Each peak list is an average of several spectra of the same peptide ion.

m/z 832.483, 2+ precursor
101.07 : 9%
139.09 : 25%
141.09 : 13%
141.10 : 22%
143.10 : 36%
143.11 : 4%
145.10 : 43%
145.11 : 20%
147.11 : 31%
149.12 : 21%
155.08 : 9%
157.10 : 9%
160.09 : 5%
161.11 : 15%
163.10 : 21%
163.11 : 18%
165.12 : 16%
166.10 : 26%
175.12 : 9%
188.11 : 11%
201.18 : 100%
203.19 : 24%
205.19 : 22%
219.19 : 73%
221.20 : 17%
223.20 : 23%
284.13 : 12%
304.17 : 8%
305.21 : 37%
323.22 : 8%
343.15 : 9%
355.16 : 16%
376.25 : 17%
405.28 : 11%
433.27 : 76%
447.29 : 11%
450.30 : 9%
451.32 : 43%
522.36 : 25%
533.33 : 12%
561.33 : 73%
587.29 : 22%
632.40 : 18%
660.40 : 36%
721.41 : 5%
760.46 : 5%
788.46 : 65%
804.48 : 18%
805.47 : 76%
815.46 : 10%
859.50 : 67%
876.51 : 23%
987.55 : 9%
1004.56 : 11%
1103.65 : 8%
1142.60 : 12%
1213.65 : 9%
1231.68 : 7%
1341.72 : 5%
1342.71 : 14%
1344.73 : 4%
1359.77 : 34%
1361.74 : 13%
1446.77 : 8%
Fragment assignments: immonium Q = 101.07; internal-PGE = 284.13; tag ion = 305.21; internal-APGE = 355.16; a1 = 405.28; b1 = 433.27; y1 = 451.32; y2 = 522.36; a2 = 533.33; b2 = 561.33; a3 = 632.40; b3 = 660.40; a4 = 760.46; b4 = 788.46; y5 = 805.47; b5 = 859.50; y6 = 876.51; y7-NH3 = 987.55; y7 = 1004.56; y8 = 1103.65; b8 = 1142.60; b9 = 1213.65; y9 = 1231.68
Leading candidate: [iTRAQ8plex]-QQVQAPGEAK[iTRAQ8plex] (confidence 99%)
Modifications: an iTRAQ 8-plex tag on the N-terminus and an iTRAQ 8-plex tag on K10
Elemental formula: C58[13C]14H122N20[15N]2O22
Intensity explained: 45%
Bonds covered: 7 of 9
Protein match: Periplasmic nitrate reductase (napA, P33937)

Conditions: Source species: Escherichia coli. The data were collected using HCD fragmentation.